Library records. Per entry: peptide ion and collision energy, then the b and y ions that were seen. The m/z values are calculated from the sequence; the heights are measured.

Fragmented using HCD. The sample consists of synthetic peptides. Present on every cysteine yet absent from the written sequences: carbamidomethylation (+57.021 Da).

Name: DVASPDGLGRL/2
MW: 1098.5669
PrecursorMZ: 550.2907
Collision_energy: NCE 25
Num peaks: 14
132.102 1 y1
215.103 52 b2
286.140 41 b3
345.224 6 y3
364.208 46 y7^2+
373.172 30 b4
407.725 21 y8^2+
443.243 6 y9^2+
458.309 1 y4
515.330 10 y5
630.357 5 y6
727.410 100 y7
814.442 37 y8
885.479 56 y9

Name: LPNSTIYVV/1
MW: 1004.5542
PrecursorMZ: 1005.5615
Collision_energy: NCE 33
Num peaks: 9
211.144 28 b2
217.155 4 y2
325.187 36 b3
412.219 36 b4
513.267 100 b5
626.351 40 b6
789.414 16 b7
888.483 8 b8
892.477 4 y8

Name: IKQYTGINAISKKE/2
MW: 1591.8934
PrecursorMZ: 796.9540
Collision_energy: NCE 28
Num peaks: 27
148.060 2 y1
242.186 67 b2
276.155 57 y2
370.245 68 b3
404.250 18 y3
491.282 55 y4
533.308 17 b4
604.366 13 y5
634.356 14 b5
659.380 6 b12^2+
675.404 12 y6
676.364 85 y12^2+
691.377 7 b6
723.427 100 b13^2+
740.412 100 y13^2+
789.446 29 y7
804.461 14 b7
902.531 8 y8
918.504 5 b8
959.552 46 y9
989.541 15 b9
1060.600 59 y10
1102.625 31 b10
1189.658 10 b11
1223.663 76 y11
1317.753 18 b12
1351.722 62 y12

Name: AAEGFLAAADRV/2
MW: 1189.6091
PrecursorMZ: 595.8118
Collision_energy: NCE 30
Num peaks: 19
118.086 5 y1
143.081 29 b2
272.124 10 b3
274.187 12 y2
329.146 10 b4
358.208 2 y7^2+
389.214 10 y3
460.251 28 y4
476.214 12 b5
524.775 2 y10^2+
531.289 60 y5
589.298 8 b6
602.326 100 y6
660.335 4 b7
715.410 78 y7
731.372 2 b8
862.478 22 y8
919.500 46 y9
1048.542 16 y10

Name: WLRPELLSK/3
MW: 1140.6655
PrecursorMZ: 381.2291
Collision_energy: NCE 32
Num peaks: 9
147.113 69 y1
234.145 100 y2
347.229 25 y3
421.758 15 y7^2+
460.313 10 y4
478.300 93 y8^2+
682.367 9 b5
686.408 21 y6
795.451 5 b6

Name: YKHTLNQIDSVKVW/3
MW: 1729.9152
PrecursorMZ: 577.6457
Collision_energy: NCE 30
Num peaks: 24
205.097 36 y1
292.166 12 b2
304.166 19 y2
379.203 11 b6^2+
423.740 2 y7^2+
429.224 10 b3
432.261 26 y3
443.233 60 b7^2+
499.775 30 b8^2+
531.329 11 y4
557.288 22 b9^2+
600.804 8 b10^2+
618.361 26 y5
643.356 17 b5
650.338 8 b11^2+
714.386 9 b12^2+
733.388 100 y6
757.399 10 b6
763.920 14 b13^2+
846.472 23 y7
885.458 30 b7
998.542 2 b8
1200.601 3 b10
1299.669 6 b11

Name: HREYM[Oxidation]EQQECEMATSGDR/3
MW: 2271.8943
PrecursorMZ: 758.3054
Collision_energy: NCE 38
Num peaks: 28
175.119 57 y1
290.146 2 y2
293.640 13 b4^2+
294.167 22 b2
347.167 16 y3
367.158 24 b5^2+
423.210 11 b3
431.679 25 b6^2+
434.199 38 y4
495.709 44 b7^2+
535.247 71 y5
559.738 25 b8^2+
586.273 32 b4
606.284 100 y6
624.259 17 b9^2+
704.274 8 b10^2+
733.309 17 b5
737.325 81 y7
768.796 7 b11^2+
862.351 26 b6
866.367 53 y8
990.410 23 b7
992.385 2 b16^2+
1026.398 67 y9
1118.468 6 b8
1155.441 39 y10
1247.511 6 b9
1283.499 14 y11

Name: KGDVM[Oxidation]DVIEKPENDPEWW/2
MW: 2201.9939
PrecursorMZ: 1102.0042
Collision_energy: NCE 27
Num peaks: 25
205.097 4 y1
301.151 13 b3
391.176 34 y2
400.219 8 b4
547.254 4 b5
617.272 100 y4
662.281 20 b6
679.337 4 b12^2+
732.299 5 y5
761.350 30 b7
793.872 21 b14^2+
842.398 3 b15^2+
874.434 31 b8
906.920 55 b16^2+
999.959 71 b17^2+
1003.477 25 b9
1037.957 4 y17^2+
1072.437 43 y8
1131.571 38 b10
1200.532 16 y9
1329.575 8 y10
1357.667 3 b12
1442.659 5 y11
1541.727 2 y12
1586.737 6 b14

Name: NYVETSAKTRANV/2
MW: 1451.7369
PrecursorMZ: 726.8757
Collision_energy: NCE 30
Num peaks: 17
278.114 100 b2
377.182 74 b3
459.267 4 y4
474.267 13 y9^2+
506.225 13 b4
538.788 26 y10^2+
560.315 26 y5
588.323 70 y11^2+
611.315 9 b11^2+
668.336 17 b12^2+
669.854 26 y12^2+
688.410 22 y6
759.447 26 y7
846.479 48 y8
947.527 61 y9
1076.569 91 y10
1175.638 52 y11

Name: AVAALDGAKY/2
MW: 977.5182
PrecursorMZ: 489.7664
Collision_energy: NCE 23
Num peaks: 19
171.113 50 b2
182.081 10 y1
242.150 19 b3
310.176 5 y2
313.187 11 b4
333.676 1 y6^2+
399.229 2 b9^2+
404.714 10 y8^2+
426.271 5 b5
438.235 7 y4
454.248 4 y9^2+
541.298 2 b6
553.262 18 y5
666.346 21 y6
669.357 6 b8
737.383 24 y7
797.452 4 b9
808.420 100 y8
907.488 1 y9